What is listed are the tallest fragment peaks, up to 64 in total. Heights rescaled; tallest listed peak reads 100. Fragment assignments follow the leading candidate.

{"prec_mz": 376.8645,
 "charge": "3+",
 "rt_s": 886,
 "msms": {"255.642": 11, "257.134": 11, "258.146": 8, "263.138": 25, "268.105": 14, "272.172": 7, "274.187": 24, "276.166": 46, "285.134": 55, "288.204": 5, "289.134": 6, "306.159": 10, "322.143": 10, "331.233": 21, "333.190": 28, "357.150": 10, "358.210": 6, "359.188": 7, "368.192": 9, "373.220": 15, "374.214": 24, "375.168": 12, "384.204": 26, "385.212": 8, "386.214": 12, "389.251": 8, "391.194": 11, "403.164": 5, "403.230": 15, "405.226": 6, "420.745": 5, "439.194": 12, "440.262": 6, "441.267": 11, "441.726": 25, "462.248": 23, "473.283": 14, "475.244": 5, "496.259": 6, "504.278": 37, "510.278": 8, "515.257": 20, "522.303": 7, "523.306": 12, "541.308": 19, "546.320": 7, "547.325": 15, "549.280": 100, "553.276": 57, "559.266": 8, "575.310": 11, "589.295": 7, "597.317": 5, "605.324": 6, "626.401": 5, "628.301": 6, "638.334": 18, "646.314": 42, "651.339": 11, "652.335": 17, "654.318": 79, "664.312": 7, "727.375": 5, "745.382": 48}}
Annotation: y(2) +VR 274.19, y(3) +E 403.23, y(5) +GE 589.30, y(6) +G 646.31, y(7) +V 745.38, y(8) 2+ +H 441.73, y(9) 2+ +F 515.26, b(3) +VFH 384.20, b(6) +VGG 597.32, y(6)-H2O 628.30, y(7)-H2O 727.38
What it could be:
1. VFHVGGEEVR: 99%
PTMs: none | Molecular formula: C50H77N15O15 | Theoretical neutral mass: 1127.5724 Da | Error: -0.6 ppm | Intensity explained: 20% | Bonds covered: 8 of 9 | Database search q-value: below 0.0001 | Measured neutral mass: 1127.572 Da | Order taken from the database: V9-R10

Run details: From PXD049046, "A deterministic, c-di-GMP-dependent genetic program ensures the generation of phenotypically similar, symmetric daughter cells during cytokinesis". Material from Myxococcus xanthus was analysed. The digestion used trypsin. Instrument: Orbitrap Exploris 480 (fragmentation by HCD).